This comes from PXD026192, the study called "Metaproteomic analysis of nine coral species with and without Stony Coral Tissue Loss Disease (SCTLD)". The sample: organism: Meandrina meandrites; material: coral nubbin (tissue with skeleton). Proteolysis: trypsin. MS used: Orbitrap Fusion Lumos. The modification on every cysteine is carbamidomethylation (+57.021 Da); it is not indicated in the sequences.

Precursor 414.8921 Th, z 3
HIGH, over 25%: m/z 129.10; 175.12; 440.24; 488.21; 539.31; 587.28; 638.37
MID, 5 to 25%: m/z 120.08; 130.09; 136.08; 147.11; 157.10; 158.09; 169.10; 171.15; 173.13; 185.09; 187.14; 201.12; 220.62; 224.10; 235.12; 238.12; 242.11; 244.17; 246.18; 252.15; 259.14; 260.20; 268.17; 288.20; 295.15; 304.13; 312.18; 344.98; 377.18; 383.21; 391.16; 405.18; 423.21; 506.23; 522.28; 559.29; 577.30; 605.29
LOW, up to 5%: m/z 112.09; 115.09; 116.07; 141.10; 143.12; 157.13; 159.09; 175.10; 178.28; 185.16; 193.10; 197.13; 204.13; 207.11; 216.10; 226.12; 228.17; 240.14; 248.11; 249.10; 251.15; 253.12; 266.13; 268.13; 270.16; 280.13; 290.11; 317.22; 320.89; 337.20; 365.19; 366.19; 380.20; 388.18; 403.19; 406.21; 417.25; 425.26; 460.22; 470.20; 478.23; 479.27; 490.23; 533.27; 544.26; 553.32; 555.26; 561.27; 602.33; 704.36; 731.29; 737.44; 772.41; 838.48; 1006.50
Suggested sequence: PSGYTVVVGAHR
ID confidence: high
Modified residues: none
Formula: C55H87N17O16
Monoisotopic mass: 1241.6517 Da
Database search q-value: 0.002
Peptide ends: one end was not made by the enzyme
Order taken from the database: P1-S2
Identified fragments:
  175.12 y1
  312.18 y2
  383.21 y3
  440.24 y4
  220.62 y4^2
  539.31 y5
  270.16 y5^2
  638.37 y6
  737.44 y7
  838.48 y8
  185.09 b2
  242.11 b3
  405.18 b4
  506.23 b5
  605.29 b6
  704.36 b7
  158.09 y1-17
  295.15 y2-17
  366.19 y3-17
  423.21 y4-17
  522.28 y5-17
  224.10 b3-18
  488.21 b5-18
  587.28 b6-18
  157.10 a2
  377.18 a4
  478.23 a5
  577.30 a6
  173.13 int TV-28
  201.12 int TV
  266.13 int GAH
  365.19 int VGAH
  112.09 immonium R-17
  136.08 immonium Y